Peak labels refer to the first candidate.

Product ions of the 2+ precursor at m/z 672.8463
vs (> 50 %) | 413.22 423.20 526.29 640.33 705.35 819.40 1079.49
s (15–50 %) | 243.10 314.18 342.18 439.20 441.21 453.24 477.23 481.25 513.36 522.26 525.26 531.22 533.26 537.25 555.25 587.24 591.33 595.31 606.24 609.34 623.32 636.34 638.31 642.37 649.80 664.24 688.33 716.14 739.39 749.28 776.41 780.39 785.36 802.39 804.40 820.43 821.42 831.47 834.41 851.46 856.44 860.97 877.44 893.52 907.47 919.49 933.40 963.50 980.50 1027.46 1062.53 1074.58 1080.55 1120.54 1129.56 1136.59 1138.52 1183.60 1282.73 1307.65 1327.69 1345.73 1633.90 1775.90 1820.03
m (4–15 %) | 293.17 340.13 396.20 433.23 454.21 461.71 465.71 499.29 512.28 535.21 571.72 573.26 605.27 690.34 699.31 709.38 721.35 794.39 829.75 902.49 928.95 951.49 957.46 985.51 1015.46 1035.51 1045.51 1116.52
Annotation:
705.35 y6
819.40 y7
243.10 b2
342.18 b3
413.22 b4
526.29 b5
640.33 b6
1080.55 b10
688.33 y6-NH3
985.51 y9-H2O
623.32 b6-NH3
1062.53 b10-H2O
314.18 a3
441.21 internal PQNT
453.24 internal LNPQ
Best hit: NQVALNPQNTVF
Chance of being right: 0.99
Next best: -
PTMs: none | Formula: C59H93N17O19 | Intensity explained: 26% | Cleavages seen: 6 of 11 | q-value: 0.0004 | Species: Homo sapiens | Measured neutral mass: 1343.678 Da | Peptide ends: one end was not made by the enzyme

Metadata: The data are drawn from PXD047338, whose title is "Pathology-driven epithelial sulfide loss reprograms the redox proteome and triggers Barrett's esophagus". The sample was sourced from Homo sapiens. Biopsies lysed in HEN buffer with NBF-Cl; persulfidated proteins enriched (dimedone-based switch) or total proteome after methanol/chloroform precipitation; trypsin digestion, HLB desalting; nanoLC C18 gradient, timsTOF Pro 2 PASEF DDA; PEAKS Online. Conditions of this sample: material: esophageal biopsy. The peptides result from digestion with trypsin. Instrument used: timsTOF Pro 2.